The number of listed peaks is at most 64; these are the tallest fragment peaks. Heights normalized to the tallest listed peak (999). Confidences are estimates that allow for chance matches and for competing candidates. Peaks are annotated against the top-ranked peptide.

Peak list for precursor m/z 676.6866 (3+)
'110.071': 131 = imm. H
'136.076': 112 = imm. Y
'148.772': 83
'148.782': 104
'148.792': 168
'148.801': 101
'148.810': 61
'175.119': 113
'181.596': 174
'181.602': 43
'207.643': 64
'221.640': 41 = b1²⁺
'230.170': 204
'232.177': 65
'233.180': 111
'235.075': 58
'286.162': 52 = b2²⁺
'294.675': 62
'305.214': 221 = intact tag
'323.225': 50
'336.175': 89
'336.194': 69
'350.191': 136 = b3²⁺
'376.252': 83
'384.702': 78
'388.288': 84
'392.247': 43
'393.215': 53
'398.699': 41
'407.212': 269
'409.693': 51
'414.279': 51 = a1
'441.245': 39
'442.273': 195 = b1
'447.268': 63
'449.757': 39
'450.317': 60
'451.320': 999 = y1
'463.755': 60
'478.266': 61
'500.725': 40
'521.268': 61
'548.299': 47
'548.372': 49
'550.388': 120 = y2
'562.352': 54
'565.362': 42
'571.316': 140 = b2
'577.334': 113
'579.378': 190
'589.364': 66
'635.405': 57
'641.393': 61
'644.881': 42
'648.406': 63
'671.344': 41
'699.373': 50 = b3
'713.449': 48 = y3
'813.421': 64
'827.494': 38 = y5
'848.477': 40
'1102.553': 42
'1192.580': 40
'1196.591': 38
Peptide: [TMTpro]-HEQGIDC[Carbamidomethyl]GGGYVK[TMTpro], probability 99%
Chemical formula: C75[13C]14H140N20[15N]4O27S; Calculated monoisotopic mass: 2027.0392 Da; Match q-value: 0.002; Protein: Calreticulin (Calr4, G5CPP0); Location: 104-116; Taxon: Mus musculus; Measured neutral mass: 2027.038 Da; Order not fixed by the main ion series: G4-G8

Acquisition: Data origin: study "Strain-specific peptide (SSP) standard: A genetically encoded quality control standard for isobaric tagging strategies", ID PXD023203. Biological source: Mus musculus. Recorded for this sample: material: liver; mixed channels: liver from 8 mouse strains (129S1/SvImJ, A/J, C57BL/6J, CAST/EiJ, NOD/ShiLtJ, NZO/HlLtJ, PWK/PhJ, WSB/EiJ). Protease used: trypsin. Mass spectrometer Orbitrap Eclipse, fragmentation HCD.